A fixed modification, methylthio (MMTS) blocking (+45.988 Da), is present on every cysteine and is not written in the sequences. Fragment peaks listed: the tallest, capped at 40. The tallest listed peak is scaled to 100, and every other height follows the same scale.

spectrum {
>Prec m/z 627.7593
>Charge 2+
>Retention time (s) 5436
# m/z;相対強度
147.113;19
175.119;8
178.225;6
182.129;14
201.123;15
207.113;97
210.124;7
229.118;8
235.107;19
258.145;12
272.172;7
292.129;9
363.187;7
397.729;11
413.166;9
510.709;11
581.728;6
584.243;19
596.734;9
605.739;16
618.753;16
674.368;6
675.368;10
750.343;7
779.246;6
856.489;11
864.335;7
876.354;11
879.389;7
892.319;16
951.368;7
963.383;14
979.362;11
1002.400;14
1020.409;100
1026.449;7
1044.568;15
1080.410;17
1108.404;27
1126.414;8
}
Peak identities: none
Leading candidate: no confident match

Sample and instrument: Organism: Mus musculus. Conditions of this sample: strain: TSGFP trophoblast stem cell line; material: trophoblast stem cells; genotype: Tbl1x-3xFlag overexpression; treatment: PD0325901; dose: 3 µM; extract: anti-FLAG co-immunoprecipitation of nuclear extract, on-bead digest; method: Orbitrap Fusion Lumos. Enzyme: trypsin. Fragmentation used: HCD.